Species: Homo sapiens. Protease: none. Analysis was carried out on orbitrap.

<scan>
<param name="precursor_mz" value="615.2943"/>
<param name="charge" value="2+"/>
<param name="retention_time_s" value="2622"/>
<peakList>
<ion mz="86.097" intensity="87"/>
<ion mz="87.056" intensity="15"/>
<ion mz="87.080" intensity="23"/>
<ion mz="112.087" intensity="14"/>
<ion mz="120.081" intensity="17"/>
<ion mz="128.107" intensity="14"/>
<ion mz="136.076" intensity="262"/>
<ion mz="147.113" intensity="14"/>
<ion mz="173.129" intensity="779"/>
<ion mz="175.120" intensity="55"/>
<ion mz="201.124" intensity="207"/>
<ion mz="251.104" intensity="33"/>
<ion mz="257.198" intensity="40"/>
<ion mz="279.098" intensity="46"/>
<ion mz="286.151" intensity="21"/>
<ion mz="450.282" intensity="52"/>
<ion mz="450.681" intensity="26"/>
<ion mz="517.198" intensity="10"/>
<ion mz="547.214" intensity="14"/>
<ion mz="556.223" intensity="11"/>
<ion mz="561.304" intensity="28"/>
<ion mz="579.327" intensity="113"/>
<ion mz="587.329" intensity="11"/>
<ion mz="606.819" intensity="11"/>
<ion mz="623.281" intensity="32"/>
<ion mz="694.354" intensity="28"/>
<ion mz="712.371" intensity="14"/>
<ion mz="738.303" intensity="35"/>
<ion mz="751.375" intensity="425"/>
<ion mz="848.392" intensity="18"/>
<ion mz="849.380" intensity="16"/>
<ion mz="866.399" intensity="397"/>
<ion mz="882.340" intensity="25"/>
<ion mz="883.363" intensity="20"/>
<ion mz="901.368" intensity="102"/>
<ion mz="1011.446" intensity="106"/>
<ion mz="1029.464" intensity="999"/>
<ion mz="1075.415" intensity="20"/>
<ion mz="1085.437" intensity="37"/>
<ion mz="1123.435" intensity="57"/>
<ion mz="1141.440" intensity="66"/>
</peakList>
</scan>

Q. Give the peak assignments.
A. immonium L/I at 86.097, immonium R-NH3 at 112.087, immonium F at 120.081, immonium Y at 136.076, y1 at 147.113, a2 at 173.129, b2 at 201.124, int(YD-CO) at 251.104, int(YD) at 279.098, y3 at 450.282, y4 at 579.327, y5 at 694.354, y6 at 751.375, y7-H2O at 848.392, y7-NH3 at 849.380, y7 at 866.399, y8-H2O at 1011.446, y8 at 1029.464

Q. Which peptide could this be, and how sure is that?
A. SIYDGDEFRK (prob. 99%)

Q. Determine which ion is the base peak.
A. m/z: 1029.464 | Ion: y8 | Description: the last 8 residues (YDGDEFRK), charge 1+

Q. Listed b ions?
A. b2.